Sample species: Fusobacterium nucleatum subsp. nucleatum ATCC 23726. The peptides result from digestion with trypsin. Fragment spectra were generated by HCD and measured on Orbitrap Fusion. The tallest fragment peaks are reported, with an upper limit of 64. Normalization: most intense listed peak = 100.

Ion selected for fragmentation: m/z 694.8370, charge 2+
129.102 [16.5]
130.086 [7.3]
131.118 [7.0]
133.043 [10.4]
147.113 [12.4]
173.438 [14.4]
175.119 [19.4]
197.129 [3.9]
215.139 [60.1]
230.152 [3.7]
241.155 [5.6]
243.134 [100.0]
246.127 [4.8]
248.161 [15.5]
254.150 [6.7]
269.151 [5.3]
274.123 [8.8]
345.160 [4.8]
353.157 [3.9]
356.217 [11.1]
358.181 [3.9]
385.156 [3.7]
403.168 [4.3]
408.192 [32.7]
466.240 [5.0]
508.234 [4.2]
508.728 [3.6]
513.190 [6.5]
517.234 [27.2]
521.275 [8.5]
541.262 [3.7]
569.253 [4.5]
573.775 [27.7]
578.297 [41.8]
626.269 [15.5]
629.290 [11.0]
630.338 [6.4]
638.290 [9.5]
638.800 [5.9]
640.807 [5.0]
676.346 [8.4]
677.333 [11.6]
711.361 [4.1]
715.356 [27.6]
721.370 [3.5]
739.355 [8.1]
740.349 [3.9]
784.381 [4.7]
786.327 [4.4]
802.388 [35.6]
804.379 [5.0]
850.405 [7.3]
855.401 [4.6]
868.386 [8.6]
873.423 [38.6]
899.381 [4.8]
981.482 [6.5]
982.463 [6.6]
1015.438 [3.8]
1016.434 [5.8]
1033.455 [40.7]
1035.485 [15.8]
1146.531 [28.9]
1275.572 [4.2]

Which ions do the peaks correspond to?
[(129.102, "y1-H2O"), (130.086, "y1-NH3"), (133.043, "imm(C(cam))"), (147.113, "y1"), (215.139, "a2"), (230.152, "y2-H2O"), (243.134, "b2"), (246.127, "internal LC(+57.02)-CO"), (248.161, "y2"), (274.123, "internal LC(+57.02)"), (345.160, "internal LC(+57.02)A"), (353.157, "internal ASHG"), (356.217, "b3"), (358.181, "y6^2+"), (385.156, "internal ELC(+57.02)-H2O"), (403.168, "internal ELC(+57.02)"), (408.192, "y3"), (517.234, "y9^2+"), (521.275, "y4"), (573.775, "y10^2+"), (578.297, "y5"), (629.290, "y11-H2O^2+"), (638.290, "y11^2+"), (715.356, "y6"), (784.381, "y7-H2O"), (802.388, "y7"), (873.423, "y8"), (981.482, "b9"), (1015.438, "y9-H2O"), (1016.434, "y9-NH3"), (1033.455, "y9"), (1146.531, "y10"), (1275.572, "y11")]

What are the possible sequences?
LELC(+57.02)ASHGIC(+57.02)TK - 0.99

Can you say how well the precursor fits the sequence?
The calculated value is m/z 694.8367, and the resulting error is +0.5 ppm.

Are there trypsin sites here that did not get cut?
No, none.

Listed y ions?
y1, y2, y3, y4, y5, y6, y7, y8, y9, y10 and y11.

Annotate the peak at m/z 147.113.
Assignment for m/z 147.113: y1, i.e. the last residue (K), charge 1+.